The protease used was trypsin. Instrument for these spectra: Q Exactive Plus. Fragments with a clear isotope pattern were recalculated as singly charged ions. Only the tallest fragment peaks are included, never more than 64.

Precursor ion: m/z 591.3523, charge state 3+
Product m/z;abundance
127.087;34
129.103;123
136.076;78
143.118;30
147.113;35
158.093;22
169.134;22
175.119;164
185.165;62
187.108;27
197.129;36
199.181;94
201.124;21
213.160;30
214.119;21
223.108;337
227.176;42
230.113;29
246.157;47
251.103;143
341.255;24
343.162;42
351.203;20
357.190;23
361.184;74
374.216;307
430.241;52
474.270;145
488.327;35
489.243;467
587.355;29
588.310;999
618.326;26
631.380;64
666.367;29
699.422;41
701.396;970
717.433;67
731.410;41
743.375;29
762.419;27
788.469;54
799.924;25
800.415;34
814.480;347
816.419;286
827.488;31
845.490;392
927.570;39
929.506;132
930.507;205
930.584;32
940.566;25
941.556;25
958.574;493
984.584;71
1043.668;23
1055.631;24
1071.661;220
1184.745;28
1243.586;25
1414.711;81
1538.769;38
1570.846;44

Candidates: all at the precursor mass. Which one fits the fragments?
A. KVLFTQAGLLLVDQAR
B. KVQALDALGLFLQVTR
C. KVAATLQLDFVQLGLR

KVLFTQAGLLLVDQAR, choice A. Matched b and y ions by option: 19 for A, 2 for B and 3 for C.

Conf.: 0.99
Interpreted peaks: y1-NH3 (158.093), y1 (175.119), internal-VL-CO (185.165), internal-LL-CO (199.181), internal-VL (213.160), internal-LL (227.176), internal-TQ (230.113), y2 (246.157), b3 (341.255), internal-VDQ (343.162), y6^2+ (351.203), y3-NH3 (357.190), y3 (374.216), b4 (488.327), y4 (489.243), y5 (588.310), b6-H2O (699.422), y6 (701.396), b6 (717.433), b7 (788.469), y7 (814.480), b8 (845.490), y8 (927.570), a9 (930.584), b9-H2O (940.566), b9-NH3 (941.556), b9 (958.574), y9 (984.584), a10 (1043.668), y10 (1055.631), b10 (1071.661), b11 (1184.745)